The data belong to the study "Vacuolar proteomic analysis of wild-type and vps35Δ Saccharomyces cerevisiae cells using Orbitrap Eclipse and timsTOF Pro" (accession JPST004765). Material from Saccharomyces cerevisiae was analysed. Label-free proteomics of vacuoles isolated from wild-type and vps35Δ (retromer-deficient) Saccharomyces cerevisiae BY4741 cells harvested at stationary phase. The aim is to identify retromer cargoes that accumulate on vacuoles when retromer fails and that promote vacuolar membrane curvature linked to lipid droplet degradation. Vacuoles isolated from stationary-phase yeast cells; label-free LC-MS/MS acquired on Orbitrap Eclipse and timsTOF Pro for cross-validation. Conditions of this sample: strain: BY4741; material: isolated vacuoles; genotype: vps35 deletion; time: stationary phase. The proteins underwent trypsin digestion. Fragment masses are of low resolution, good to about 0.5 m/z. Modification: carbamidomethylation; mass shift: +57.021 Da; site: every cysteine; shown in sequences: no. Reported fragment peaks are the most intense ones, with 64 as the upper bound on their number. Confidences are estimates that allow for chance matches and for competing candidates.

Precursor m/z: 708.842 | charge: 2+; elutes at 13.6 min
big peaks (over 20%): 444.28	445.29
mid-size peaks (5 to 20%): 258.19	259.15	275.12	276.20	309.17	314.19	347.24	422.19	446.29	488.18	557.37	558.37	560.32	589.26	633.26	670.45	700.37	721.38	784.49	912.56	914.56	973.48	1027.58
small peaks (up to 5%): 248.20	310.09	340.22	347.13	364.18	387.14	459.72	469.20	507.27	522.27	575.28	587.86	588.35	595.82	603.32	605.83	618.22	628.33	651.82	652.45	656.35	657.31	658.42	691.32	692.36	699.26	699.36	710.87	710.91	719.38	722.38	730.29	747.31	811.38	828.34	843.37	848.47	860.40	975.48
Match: SGNMDQNLLPAEK 0.99
Modified residues: none | Molecular formula: C58H97N17O22S | Theoretical neutral mass: 1415.6715 Da | Share of listed intensity explained: 53% | Backbone bonds with an ion: 8 of 12 | From protein: Copper transport protein CTR1 (CTR1, P49573) | Taxon: Saccharomyces cerevisiae | Stretches of unproven order: S1-M4, E12-K13
Interpreted peaks: 276.20 -> y2 | 347.24 -> y3 | 444.28 -> y4 | 557.37 -> y5 | 670.45 -> y6 | 784.49 -> y7 | 912.56 -> y8 | 1027.58 -> y9 | 633.26 -> b6 | 747.31 -> b7 | 860.40 -> b8 | 973.48 -> b9 | 258.19 -> y2-H2O | 652.45 -> y6-H2O | 488.18 -> b5-NH3 | 730.29 -> b7-NH3 | 843.37 -> b8-NH3 | 445.29 -> y4 13C